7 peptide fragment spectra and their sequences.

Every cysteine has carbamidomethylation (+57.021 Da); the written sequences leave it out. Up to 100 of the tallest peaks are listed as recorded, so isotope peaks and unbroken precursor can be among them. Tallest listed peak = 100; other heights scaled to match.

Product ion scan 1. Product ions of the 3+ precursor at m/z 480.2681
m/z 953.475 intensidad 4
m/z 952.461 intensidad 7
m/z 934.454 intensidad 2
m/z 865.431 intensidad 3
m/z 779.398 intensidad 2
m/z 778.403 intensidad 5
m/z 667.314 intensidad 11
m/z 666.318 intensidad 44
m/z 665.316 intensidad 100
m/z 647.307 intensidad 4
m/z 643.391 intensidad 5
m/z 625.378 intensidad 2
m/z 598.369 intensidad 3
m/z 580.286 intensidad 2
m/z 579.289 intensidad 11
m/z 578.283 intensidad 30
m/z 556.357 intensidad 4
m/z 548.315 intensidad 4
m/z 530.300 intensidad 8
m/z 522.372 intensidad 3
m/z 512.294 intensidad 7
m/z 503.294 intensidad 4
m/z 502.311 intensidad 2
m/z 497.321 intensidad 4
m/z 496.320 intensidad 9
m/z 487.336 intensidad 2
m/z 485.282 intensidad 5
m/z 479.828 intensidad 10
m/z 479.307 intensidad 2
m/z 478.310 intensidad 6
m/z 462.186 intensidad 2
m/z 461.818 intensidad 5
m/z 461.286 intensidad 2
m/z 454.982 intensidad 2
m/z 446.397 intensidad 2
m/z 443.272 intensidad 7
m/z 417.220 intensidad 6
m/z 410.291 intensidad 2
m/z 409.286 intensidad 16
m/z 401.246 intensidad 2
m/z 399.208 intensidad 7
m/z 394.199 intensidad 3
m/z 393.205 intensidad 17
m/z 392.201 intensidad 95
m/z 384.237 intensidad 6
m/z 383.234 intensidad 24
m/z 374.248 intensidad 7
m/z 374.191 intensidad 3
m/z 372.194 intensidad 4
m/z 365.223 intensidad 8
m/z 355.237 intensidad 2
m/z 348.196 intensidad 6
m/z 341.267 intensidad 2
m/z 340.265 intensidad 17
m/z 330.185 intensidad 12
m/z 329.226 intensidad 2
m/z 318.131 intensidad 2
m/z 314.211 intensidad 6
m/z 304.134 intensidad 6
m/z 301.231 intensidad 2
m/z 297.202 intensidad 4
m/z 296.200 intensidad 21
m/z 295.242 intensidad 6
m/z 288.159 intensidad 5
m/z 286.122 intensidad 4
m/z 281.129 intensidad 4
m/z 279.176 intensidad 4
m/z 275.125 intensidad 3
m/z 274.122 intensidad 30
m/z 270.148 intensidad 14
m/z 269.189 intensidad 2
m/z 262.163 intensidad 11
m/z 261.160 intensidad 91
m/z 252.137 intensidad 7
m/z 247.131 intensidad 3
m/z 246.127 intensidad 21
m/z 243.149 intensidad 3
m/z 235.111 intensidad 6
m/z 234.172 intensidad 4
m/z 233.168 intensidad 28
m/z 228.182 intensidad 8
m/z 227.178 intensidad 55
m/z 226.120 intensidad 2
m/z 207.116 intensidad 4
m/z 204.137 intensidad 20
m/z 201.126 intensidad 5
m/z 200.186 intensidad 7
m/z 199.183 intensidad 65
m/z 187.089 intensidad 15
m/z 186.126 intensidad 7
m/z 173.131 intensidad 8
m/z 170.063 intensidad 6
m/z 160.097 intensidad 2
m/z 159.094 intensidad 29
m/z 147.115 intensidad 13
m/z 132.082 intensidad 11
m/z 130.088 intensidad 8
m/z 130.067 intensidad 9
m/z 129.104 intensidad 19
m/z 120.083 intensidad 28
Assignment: LLIFSSISWMGGK
ID confidence: secure
Mods: none
Elemental formula: C68H107N15O17S
Ions assigned:
120.083	immonium F
129.104	y1-H2O
130.088	y1-NH3
147.115	y1
159.094	immonium W
160.097	immonium W 13C
173.131	SI-CO internal
186.126	y2-H2O
199.183	a2
200.186	a2 13C
201.126	SI internal
204.137	y2
207.116	FS-CO internal
227.178	b2
228.182	b2 13C
235.111	FS internal
243.149	y3-H2O
246.127	SW-CO internal
247.131	SW-CO internal 13C
261.160	y3
262.163	y3 13C
270.148	SSI-H2O internal
274.122	SW internal
275.125	SW internal 13C
281.129	y5-NH3(2+)
288.159	SSI internal
318.131	WM internal
330.185	IFS-H2O internal
340.265	b3
341.267	b3 13C
348.196	IFS internal
374.191	y4-H2O
374.248	LIF internal
392.201	y4
393.205	y4 13C
462.186	SWMG internal
487.336	b4
556.357	b5-H2O
578.283	y5
579.289	y5 13C
643.391	b6-H2O
647.307	y6-H2O
665.316	y6
666.318	y6 13C
778.403	y7
865.431	y8
934.454	y9-H2O
952.461	y9

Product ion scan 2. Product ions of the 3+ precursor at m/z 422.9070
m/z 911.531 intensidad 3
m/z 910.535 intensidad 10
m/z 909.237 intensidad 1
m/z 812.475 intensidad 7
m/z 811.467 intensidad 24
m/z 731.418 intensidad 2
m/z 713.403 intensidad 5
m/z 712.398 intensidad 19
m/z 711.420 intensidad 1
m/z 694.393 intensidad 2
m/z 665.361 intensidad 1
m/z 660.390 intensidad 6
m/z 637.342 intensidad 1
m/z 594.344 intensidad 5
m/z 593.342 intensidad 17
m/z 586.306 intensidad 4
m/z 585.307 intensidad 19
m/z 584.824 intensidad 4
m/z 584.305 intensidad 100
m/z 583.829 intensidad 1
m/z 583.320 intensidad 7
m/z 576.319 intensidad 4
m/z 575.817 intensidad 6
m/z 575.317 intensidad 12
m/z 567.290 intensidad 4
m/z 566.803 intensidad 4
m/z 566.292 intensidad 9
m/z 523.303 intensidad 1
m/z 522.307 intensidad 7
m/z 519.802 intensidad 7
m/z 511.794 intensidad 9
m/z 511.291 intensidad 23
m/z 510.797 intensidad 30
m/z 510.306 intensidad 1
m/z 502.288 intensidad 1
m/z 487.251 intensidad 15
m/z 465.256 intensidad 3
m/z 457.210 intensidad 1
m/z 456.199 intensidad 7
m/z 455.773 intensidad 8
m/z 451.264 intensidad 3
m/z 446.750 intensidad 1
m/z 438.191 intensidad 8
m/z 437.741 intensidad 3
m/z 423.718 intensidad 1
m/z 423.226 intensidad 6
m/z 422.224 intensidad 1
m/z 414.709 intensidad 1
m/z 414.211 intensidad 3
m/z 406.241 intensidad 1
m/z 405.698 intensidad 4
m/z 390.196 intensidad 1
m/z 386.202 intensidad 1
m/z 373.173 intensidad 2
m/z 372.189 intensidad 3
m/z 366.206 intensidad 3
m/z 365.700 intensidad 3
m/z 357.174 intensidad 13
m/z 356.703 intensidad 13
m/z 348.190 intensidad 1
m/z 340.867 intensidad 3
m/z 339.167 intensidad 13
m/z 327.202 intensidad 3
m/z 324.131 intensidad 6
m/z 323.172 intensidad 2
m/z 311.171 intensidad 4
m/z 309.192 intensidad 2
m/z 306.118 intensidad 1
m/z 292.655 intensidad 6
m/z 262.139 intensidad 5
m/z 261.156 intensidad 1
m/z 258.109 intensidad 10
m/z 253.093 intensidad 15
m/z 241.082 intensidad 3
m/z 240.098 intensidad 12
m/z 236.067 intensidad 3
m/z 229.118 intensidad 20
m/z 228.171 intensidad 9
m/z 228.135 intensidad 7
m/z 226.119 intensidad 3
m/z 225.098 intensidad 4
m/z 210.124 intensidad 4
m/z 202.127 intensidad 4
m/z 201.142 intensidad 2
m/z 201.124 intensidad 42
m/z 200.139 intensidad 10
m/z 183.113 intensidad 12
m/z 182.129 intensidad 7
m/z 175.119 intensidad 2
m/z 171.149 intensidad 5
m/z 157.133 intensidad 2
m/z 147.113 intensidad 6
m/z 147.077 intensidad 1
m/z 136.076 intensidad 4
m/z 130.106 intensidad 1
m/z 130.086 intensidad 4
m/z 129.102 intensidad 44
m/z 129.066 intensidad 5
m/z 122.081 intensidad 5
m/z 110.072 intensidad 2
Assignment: VEQVVKPPQN(+0.98)K
ID confidence: probable
Runners-up: VEQVVKPPQ(+0.98)NK, outside chance
The peaks do not settle the modification site.
Mods: deamidation on N10
Elemental formula: C56H95N15O18
Ions assigned under the best match:
129.102	y1-H2O
130.086	y1-NH3
130.106	y1-H2O 13C
147.113	y1
200.139	QV-CO internal
201.124	a2
201.142	QV-CO internal 13C
202.127	a2 13C
226.119	PQ internal
228.135	QV internal
228.171	VK internal
229.118	b2
240.098	EQ-H2O internal
258.109	EQ internal
262.139	y2
292.655	y5(2+)
323.172	PPQ internal
327.202	QVV internal
339.167	b3-H2O
348.190	y6-NH3(2+)
356.703	y6(2+)
357.174	b3
372.189	y3-H2O
373.173	y3-NH3
390.196	y3
406.241	y7(2+)
451.264	KPPQ internal
455.773	y8(2+)
487.251	y4
511.291	y9-NH3(2+)
511.794	y9-NH3(2+) 13C
519.802	y9(2+)
575.317	y10-H2O(2+)
575.817	y10-H2O(2+) 13C
576.319	y10-H2O(2+) 13C2
584.305	y5
585.307	y5 13C
586.306	y5 13C2
712.398	y6
713.403	y6 13C
811.467	y7
812.475	y7 13C
910.535	y8
911.531	y8 13C

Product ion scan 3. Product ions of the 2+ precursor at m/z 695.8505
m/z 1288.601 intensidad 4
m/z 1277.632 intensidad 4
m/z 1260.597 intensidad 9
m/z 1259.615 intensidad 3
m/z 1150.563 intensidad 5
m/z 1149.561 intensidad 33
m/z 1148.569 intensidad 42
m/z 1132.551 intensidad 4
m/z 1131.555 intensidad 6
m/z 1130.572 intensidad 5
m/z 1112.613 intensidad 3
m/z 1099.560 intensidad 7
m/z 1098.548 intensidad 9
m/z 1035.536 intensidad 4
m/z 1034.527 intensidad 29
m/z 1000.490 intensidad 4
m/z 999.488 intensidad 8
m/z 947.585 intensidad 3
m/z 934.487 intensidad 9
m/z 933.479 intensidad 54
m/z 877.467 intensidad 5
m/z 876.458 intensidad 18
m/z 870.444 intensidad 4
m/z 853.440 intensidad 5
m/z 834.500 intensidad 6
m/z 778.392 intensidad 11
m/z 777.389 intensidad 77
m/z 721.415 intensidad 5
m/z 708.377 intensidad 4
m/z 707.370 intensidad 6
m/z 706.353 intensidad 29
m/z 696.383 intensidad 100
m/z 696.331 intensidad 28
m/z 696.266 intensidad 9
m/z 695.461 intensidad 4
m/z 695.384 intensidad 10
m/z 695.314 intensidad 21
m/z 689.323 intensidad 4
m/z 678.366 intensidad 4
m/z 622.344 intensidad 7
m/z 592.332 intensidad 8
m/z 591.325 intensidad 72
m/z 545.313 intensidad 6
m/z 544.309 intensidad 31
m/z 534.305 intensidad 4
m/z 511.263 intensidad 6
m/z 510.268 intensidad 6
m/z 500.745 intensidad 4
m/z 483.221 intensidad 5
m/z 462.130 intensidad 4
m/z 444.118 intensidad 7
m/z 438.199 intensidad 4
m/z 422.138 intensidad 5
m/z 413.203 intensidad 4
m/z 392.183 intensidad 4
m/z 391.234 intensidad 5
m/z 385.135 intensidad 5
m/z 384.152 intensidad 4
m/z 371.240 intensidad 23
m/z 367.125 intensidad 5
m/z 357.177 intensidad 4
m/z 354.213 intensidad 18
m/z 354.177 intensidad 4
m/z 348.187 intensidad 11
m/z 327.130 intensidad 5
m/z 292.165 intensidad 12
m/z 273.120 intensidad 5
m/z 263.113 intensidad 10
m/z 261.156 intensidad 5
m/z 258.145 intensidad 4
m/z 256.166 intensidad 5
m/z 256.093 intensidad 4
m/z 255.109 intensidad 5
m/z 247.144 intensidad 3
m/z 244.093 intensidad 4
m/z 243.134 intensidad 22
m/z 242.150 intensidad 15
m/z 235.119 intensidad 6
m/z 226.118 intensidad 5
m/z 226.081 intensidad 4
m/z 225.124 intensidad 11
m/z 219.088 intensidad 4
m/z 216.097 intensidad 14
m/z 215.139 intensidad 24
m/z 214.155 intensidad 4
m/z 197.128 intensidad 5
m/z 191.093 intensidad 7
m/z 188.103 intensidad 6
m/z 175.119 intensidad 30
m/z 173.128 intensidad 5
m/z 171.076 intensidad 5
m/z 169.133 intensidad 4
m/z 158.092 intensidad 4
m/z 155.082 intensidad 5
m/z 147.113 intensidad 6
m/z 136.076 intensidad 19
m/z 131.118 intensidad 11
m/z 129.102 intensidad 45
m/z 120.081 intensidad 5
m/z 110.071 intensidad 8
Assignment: LQ(+0.98)NTGVADGYPVR
ID confidence: probable
Mods: deamidation on Q2
Elemental formula: C60H95N17O21
Ions assigned:
136.076	immonium Y
158.092	y1-NH3
169.133	PV-CO internal
175.119	y1
188.103	NT-CO internal
197.128	PV internal
215.139	a2
216.097	NT internal
225.124	b2-H2O
243.134	b2
244.093	Q(+0.98)N internal
255.109	NTG-H2O internal
258.145	TGV internal
273.120	NTG internal
354.213	y3-NH3
357.177	b3
371.240	y3
534.305	y4
591.325	y5
592.332	y5 13C
689.323	y6-NH3
706.353	y6
777.389	y7
778.392	y7 13C
876.458	y8
877.467	y8 13C
933.479	y9
934.487	y9 13C
1034.527	y10
1035.536	y10 13C
1148.569	y11
1260.597	y12-NH3

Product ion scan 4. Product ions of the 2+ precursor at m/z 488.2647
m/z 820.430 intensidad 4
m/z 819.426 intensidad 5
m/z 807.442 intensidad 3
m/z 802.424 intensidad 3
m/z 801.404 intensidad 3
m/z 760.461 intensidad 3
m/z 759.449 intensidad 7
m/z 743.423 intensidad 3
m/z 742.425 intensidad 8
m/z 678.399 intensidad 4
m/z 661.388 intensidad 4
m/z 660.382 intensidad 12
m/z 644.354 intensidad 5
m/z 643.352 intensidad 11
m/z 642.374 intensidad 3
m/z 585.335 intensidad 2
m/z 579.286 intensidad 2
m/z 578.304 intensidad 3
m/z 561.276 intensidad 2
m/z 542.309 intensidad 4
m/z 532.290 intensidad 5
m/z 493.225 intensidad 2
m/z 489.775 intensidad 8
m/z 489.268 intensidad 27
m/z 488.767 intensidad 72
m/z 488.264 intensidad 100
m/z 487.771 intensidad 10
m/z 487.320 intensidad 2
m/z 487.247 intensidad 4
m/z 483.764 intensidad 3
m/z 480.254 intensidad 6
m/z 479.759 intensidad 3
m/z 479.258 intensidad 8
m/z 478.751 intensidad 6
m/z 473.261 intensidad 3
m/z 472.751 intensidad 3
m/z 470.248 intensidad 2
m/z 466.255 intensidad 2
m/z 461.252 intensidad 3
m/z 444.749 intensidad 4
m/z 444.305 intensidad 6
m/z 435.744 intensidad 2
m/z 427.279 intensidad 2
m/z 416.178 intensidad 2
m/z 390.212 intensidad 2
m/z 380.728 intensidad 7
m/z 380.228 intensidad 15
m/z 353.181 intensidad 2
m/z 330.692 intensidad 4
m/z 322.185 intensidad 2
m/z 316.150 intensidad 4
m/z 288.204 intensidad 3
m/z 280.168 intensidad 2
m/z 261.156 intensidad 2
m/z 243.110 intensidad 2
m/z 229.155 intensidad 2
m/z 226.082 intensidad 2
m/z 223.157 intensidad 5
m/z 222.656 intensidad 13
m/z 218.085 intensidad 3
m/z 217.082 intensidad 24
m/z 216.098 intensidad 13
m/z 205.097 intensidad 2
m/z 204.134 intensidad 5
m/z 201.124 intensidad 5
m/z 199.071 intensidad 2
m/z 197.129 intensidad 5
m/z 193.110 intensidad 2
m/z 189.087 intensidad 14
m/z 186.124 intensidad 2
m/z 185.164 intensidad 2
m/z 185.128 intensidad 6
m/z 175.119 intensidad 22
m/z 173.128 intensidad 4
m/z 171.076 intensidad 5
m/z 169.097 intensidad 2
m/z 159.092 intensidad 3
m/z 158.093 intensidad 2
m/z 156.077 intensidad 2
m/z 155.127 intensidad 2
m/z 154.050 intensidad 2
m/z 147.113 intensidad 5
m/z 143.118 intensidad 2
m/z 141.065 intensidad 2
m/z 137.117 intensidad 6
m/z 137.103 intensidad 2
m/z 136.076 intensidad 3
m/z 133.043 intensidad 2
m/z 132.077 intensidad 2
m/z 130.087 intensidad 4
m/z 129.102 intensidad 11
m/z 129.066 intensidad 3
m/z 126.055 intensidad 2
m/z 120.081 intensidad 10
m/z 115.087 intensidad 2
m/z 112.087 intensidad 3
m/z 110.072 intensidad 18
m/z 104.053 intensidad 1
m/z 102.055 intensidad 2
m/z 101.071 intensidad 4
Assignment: TN(+0.98)VKAAWGK
ID confidence: probable
Runners-up: SEVTDLRR, outside chance
The fragments do not clearly separate these candidates.
Mods: deamidation on N2
Elemental formula: C44H70N12O13
Ions assigned under the best match:
129.102	y1-H2O
130.087	y1-NH3
147.113	y1
159.092	immonium W
186.124	y2-H2O
189.087	a2
199.071	b2-H2O
204.134	y2
217.082	b2
218.085	b2 13C
316.150	b3
322.185	y6-NH3(2+)
330.692	y6(2+)
380.228	y7(2+)
380.728	y7(2+) 13C
390.212	y3
461.252	y4
479.258	parent-H2O(2+)
479.759	parent-H2O(2+) 13C
488.264	parent(2+)
488.767	parent(2+) 13C
489.268	parent(2+) 13C2
489.775	parent(2+) 13C3
532.290	y5
643.352	y6-NH3
644.354	y6-NH3 13C
660.382	y6
661.388	y6 13C
742.425	y7-NH3
743.423	y7-NH3 13C
759.449	y7

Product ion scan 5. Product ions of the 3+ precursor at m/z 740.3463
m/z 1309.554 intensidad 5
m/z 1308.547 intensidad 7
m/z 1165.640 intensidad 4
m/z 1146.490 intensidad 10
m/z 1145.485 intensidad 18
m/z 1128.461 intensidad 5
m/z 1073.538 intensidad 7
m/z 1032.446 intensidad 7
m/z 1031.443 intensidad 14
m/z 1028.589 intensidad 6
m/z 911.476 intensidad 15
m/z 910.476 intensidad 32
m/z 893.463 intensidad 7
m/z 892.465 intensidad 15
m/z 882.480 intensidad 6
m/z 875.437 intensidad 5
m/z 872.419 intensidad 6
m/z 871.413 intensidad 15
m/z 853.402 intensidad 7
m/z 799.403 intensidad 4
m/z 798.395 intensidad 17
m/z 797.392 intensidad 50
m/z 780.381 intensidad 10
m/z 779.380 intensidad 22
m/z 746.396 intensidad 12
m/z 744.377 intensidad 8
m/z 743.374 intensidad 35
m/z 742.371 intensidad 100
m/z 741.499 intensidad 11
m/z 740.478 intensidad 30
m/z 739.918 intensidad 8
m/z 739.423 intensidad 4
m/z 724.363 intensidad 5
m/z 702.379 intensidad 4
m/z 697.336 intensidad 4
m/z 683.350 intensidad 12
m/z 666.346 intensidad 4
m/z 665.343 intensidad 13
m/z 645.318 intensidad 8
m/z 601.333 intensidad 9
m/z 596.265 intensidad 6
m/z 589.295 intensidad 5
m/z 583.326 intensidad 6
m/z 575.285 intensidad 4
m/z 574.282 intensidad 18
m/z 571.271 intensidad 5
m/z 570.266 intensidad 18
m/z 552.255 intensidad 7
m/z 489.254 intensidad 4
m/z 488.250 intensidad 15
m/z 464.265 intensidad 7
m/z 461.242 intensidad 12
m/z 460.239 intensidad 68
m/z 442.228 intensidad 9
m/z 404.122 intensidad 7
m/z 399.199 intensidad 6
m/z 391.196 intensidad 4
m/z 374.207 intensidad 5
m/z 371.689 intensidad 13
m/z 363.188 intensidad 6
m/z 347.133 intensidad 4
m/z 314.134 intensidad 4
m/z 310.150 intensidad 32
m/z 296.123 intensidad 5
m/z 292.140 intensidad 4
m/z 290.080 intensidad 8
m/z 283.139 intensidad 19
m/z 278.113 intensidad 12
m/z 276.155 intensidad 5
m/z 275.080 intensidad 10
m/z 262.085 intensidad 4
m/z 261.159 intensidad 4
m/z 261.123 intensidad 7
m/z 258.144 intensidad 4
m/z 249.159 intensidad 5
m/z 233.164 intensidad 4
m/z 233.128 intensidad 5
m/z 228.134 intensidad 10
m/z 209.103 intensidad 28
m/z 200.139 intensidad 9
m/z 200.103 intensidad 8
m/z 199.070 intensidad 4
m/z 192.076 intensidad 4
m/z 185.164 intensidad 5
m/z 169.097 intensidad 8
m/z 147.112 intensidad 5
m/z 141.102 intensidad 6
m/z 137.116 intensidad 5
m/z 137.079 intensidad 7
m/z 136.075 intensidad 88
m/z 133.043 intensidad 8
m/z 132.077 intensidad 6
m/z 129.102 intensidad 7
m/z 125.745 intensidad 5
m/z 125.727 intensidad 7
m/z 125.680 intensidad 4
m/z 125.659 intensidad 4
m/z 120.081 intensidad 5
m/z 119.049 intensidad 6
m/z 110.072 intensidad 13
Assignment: AHTPYINIYNCEPANPSEK via the M+1 peak
ID confidence: probable
Mods: only the fixed ones
Elemental formula: C97H144N26O32S
Ions assigned:
110.072	immonium H
129.102	y1-H2O
133.043	immonium C(cam)
136.075	immonium Y
137.079	immonium Y 13C
141.102	PA-CO internal
147.112	y1
169.097	PA internal
200.139	IN-CO internal
209.103	b2
228.134	IN internal
233.128	PY-CO internal
258.144	y2-H2O
261.123	PY internal
262.085	CE-CO internal
275.080	NC internal
276.155	y2
278.113	YN internal
283.139	PAN internal
290.080	CE internal
292.140	b3-H2O
296.123	PSE-H2O internal
310.150	b3
314.134	PSE internal
363.188	y3
371.689	y7(2+)
374.207	PYI internal
391.196	YIN internal
399.199	b7(2+)
404.122	NCE internal
442.228	y4-H2O
460.239	y4
461.242	y4 13C
488.250	PYIN internal
489.254	PYIN internal 13C
552.255	b5-H2O
570.266	b5
571.271	b5 13C
574.282	y5
575.285	y5 13C
596.265	PANPSE internal
601.333	PYINI internal
645.318	y6
665.343	b6-H2O
666.346	b6-H2O 13C
683.350	b6
724.363	y7-H2O
742.371	y7
743.374	y7 13C
744.377	y7 13C2
779.380	b7-H2O
780.381	b7-H2O 13C
797.392	b7
798.395	b7 13C
799.403	b7 13C2
853.402	y8-H2O
871.413	y8
872.419	y8 13C
882.480	a8
892.465	b8-H2O
893.463	b8-H2O 13C
910.476	b8
911.476	b8 13C
1031.443	y9
1032.446	y9 13C
1073.538	b9
1128.461	y10-NH3
1145.485	y10
1146.490	y10 13C
1308.547	y11
1309.554	y11 13C

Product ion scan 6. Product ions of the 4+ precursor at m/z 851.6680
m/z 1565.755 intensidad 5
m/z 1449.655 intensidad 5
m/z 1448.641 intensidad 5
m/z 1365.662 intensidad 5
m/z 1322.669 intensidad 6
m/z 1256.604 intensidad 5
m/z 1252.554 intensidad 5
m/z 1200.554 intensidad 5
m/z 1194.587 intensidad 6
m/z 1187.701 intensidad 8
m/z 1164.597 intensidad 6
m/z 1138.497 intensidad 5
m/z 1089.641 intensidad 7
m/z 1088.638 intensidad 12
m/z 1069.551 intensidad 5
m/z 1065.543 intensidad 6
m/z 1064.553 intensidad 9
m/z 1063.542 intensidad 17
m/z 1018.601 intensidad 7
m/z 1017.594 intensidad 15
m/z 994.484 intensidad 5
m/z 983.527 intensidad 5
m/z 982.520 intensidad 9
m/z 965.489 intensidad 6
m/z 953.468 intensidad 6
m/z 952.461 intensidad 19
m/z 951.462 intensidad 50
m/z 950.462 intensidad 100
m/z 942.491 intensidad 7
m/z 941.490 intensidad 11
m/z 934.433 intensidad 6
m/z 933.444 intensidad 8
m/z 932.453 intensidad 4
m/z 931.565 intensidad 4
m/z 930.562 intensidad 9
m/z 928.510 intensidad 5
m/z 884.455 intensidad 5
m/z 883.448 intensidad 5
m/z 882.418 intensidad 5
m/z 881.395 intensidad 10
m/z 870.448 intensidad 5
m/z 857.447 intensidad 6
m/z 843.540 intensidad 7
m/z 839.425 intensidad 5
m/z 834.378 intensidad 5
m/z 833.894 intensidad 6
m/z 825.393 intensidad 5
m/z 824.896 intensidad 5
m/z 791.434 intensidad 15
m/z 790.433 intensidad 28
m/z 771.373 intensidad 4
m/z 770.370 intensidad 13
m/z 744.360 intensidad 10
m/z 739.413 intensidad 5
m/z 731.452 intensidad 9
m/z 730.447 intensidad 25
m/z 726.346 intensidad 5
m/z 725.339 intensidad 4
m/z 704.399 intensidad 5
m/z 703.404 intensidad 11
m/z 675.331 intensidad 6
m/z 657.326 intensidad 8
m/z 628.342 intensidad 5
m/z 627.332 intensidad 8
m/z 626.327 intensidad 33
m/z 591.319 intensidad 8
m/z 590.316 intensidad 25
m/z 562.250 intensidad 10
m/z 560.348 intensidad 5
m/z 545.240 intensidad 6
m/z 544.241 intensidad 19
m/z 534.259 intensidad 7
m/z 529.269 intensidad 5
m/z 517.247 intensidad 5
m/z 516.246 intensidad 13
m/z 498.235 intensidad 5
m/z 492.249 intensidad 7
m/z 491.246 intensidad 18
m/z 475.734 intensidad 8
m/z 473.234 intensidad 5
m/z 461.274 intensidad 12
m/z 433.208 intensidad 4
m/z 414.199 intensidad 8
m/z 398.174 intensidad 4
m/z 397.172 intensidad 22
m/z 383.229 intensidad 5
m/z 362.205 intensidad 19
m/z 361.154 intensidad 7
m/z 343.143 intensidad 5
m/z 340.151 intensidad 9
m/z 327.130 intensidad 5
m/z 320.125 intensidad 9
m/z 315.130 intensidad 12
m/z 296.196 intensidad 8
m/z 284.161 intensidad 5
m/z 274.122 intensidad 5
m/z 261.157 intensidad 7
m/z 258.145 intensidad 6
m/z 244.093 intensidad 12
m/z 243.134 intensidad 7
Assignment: ELDGFLSILCNNLHELQENTICSLVESQK
ID confidence: probable
Mods: only the fixed ones
Elemental formula: C145H235N39O51S2
Ions assigned:
243.134	b2
244.093	EN internal
258.145	y2-NH3
274.122	LC internal
320.125	DGF internal
340.151	b3-H2O
343.143	ICS-H2O internal
361.154	ICS internal
362.205	y3
397.172	b4-H2O
398.174	b4-H2O 13C
433.208	LDGF internal
461.274	FLSI internal
473.234	y4-H2O
475.734	y8(2+)
491.246	y4
492.249	y4 13C
534.259	a5
544.241	b5-H2O
545.240	b5-H2O 13C
562.250	b5
590.316	y5
591.319	y5 13C
657.326	b6-H2O
675.331	b6
703.404	y6
744.360	b7-H2O
790.433	y7
791.434	y7 13C
857.447	b8-H2O
932.453	y8-H2O
933.444	y8-NH3
950.462	y8
951.462	y8 13C
952.461	y8 13C2
953.468	y8 13C3
1063.542	y9
1064.553	y9 13C
1164.597	y10
1256.604	y21-NH3(2+)

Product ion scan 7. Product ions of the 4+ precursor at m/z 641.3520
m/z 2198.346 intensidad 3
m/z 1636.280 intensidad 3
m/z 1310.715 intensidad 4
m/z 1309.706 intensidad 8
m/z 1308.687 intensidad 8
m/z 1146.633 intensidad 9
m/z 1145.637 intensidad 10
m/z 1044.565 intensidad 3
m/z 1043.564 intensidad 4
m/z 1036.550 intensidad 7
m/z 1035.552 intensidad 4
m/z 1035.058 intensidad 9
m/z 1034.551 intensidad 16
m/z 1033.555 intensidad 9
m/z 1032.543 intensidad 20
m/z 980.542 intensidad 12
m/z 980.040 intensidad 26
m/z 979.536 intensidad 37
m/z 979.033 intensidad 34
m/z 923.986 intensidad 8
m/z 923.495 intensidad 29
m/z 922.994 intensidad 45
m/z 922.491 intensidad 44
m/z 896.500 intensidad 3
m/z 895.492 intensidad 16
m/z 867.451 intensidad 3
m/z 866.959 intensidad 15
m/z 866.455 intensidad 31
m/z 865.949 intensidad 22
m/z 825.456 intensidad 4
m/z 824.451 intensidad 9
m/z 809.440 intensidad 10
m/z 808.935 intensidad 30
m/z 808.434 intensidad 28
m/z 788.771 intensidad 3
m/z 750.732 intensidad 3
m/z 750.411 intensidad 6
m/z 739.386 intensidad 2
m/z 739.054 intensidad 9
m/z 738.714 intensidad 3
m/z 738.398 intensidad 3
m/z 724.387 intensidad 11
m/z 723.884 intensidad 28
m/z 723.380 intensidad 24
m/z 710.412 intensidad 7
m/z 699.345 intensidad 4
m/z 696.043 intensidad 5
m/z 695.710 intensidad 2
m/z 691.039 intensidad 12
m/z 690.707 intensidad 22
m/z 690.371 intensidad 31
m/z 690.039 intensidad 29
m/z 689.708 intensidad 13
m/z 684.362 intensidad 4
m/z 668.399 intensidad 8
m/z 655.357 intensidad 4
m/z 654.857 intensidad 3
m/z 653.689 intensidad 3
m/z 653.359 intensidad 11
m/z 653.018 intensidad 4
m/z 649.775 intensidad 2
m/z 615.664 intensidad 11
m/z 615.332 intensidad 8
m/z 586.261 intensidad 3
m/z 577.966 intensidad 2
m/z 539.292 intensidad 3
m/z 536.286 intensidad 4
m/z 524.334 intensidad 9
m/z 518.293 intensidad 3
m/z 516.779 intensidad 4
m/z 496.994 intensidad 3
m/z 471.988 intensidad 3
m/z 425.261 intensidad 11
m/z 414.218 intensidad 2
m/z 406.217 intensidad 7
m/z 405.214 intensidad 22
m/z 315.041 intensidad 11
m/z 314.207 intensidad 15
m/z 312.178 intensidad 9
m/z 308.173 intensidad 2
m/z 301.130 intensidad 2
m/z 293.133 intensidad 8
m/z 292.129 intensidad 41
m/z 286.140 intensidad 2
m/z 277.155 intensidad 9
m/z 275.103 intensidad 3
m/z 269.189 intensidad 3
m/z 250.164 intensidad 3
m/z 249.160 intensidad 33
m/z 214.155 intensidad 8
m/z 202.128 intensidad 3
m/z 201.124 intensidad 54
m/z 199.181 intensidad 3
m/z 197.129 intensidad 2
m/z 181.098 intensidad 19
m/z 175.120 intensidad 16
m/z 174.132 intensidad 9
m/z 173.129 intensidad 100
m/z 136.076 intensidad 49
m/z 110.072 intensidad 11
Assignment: SLLYQILDGIHYLHANWVLHR via the M+1 peak
ID confidence: probable
Mods: none
Elemental formula: C121H181N33O29
Ions assigned:
110.072	immonium H
136.076	immonium Y
173.129	a2
174.132	a2 13C
175.120	y1
201.124	b2
202.128	b2 13C
249.160	LY-CO internal
250.164	LY-CO internal 13C
277.155	LY internal
286.140	LDG internal
292.129	YQ internal
293.133	YQ internal 13C
301.130	HY internal
308.173	GIH internal
312.178	y2
314.207	b3
405.214	LYQ internal
406.217	LYQ internal 13C
425.261	y3
516.779	y8(2+)
524.334	y4
539.292	y13(3+)
615.332	y15(3+)
615.664	y15(3+) 13C
653.018	y16(3+)
654.857	y10(2+)
655.357	y10(2+) 13C
695.710	y17(3+)
696.043	y17(3+) 13C
710.412	y5
723.380	y11(2+)
723.884	y11(2+) 13C
724.387	y11(2+) 13C2
750.732	b19(3+)
808.434	y13(2+)
808.935	y13(2+) 13C
809.440	y13(2+) 13C2
824.451	y6
825.456	y6 13C
865.949	y14(2+)
866.455	y14(2+) 13C
866.959	y14(2+) 13C2
895.492	y7
896.500	y7 13C
922.491	y15(2+)
922.994	y15(2+) 13C
923.495	y15(2+) 13C2
979.033	y16(2+)
979.536	y16(2+) 13C
980.040	y16(2+) 13C2
980.542	y16(2+) 13C3
1032.543	y8
1033.555	y8 13C
1034.551	y17-NH3(2+)
1035.058	y17-NH3(2+) 13C
1035.552	y17-NH3(2+) 13C2
1145.637	y9
1146.633	y9 13C
1308.687	y10

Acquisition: Sample origin: Homo sapiens. Proteolytic enzyme: trypsin. Fragmentation = HCD.